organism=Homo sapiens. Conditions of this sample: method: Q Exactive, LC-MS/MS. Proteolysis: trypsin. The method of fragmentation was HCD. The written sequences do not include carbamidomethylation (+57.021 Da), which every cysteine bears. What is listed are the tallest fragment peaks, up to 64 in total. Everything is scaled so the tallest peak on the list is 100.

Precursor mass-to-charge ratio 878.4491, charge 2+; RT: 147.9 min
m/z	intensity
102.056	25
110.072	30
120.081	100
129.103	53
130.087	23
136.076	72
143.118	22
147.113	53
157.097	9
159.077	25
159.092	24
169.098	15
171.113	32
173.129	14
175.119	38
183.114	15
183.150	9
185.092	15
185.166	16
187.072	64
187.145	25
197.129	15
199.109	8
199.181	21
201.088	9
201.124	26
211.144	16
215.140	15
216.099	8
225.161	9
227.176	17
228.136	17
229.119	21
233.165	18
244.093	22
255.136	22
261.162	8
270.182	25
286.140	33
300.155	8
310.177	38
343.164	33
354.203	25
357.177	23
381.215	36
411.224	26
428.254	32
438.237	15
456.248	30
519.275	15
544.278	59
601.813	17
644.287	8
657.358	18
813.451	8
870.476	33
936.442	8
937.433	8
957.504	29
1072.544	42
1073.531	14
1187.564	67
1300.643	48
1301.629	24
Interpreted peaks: y1 +K at 147.113; y2 +Y at 310.177; y3 +A at 381.215; y4 +Y at 544.278; y5 +I at 657.358; y7 +GV at 813.451; y8 +G at 870.476; y9 +S at 957.504; y10 +N(deam) at 1072.544; y11 +D at 1187.564; y12 +L at 1300.643; b2 +GE at 187.072; b3 +V at 286.140; b4 +G at 343.164; b5 +L at 456.248; y1-H2O at 129.103; y1-NH3 at 130.087; b5-H2O at 438.237; a2 at 159.077; a5 at 428.254; int GL-CO at 143.118; int VG at 157.097; int GL at 171.113; int LL-CO at 199.181; int EV-CO at 201.124; int LL at 227.176; int EV at 229.119; int VGL at 270.182; Imm-E at 102.056; Imm-Y at 136.076
Possible identities:
1. GEVGLLDN(deam)SGGVIYAYK (0.99)
Modifications: deamidation on N8
Bonds covered: 14 of 16
Protein: Peroxisomal sarcosine oxidase (PIPOX, Q9P0Z9)
Precursor neutral mass: 1754.884 Da
Stretches of unproven order: G1-E2, G11-V12